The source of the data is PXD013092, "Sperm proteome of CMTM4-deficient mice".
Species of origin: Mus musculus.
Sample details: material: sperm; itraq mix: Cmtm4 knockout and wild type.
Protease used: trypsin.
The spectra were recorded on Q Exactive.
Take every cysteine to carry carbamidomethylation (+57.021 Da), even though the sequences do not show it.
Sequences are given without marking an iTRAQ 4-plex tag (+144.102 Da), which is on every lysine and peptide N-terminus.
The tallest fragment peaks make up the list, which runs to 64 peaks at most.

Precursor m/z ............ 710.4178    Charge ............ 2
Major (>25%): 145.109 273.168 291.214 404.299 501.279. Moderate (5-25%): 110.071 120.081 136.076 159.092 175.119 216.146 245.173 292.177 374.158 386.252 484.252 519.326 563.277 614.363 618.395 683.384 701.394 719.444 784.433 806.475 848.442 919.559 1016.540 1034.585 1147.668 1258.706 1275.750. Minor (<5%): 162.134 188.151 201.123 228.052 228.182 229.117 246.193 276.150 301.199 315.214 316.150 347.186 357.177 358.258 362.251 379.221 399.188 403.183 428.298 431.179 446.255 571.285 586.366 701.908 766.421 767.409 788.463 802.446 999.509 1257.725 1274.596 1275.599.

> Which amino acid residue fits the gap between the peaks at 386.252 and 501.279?
Gap of 115.027 observed, consistent with residue mass 115.027 for aspartate (D).

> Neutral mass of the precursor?
By the relation M = (m/z − 1.00728) × 2, M is 1418.821 Da.

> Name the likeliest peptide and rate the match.
QIDLSTVDLK
Estimated confidence: 99%

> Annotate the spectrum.
145.109 → tag ion
201.123 → internal LS
229.117 → internal ID
245.173 → a_1
273.168 → b_1
291.214 → y_1
316.150 → internal DLS
358.258 → a_2
386.252 → b_2
403.183 → internal STVD
404.299 → y_2
484.252 → b_3-NH3
501.279 → b_3
519.326 → y_3
586.366 → a_4
614.363 → b_4
618.395 → y_4
683.384 → b_5-H2O
701.394 → b_5
701.908 → prec-NH3++
719.444 → y_5
784.433 → b_6-H2O
788.463 → y_6-H2O
802.446 → b_6
806.475 → y_6
919.559 → y_7
999.509 → b_8-NH3
1016.540 → b_8
1034.585 → y_8
1147.668 → y_9

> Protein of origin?
Mesencephalic astrocyte-derived neurotrophic factor (Manf, Q9CXI5), residues 121 to 130.

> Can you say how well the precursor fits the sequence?
The expected m/z is 710.4185, making the error -1.0 ppm.

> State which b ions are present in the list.
b1, b2, b3, b4, b5, b6 and b8.

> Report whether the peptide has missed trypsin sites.
Zero missed sites.